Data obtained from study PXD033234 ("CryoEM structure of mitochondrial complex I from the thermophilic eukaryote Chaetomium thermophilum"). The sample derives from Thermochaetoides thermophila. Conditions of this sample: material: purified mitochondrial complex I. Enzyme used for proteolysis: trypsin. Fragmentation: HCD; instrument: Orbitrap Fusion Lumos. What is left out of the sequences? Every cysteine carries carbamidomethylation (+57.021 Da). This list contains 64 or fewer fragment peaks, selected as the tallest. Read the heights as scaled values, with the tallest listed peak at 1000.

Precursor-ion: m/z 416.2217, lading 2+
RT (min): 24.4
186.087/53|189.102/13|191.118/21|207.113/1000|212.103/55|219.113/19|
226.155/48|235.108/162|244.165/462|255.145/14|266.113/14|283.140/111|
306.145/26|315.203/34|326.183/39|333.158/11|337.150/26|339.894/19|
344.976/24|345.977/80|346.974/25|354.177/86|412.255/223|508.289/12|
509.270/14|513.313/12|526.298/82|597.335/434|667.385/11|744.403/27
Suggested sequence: SFANPAPK
Chance of being right: 0.99
Alternatives: n/a
Molecular formula: C38H58N10O11; Precursor error: +0.2 ppm; Intensity explained: 91%; Bond coverage: 6 of 7; Protein match: Cytochrome c oxidase polypeptide V (CTHT_0001220, G0RZ05)
Fragment annotation: 186.09 is int(AN), 191.12 is int(FA-CO), 207.11 is a2, 212.10 is int(NP), 219.11 is int(FA), 226.16 is y2-H2O, 235.11 is b2, 244.17 is y2, 283.14 is int(ANP), 306.15 is b3, 315.20 is y3, 333.16 is int(FAN), 354.18 is int(ANPA), 412.26 is y4, 509.27 is y5-NH3, 526.30 is y5, 597.34 is y6, 744.40 is y7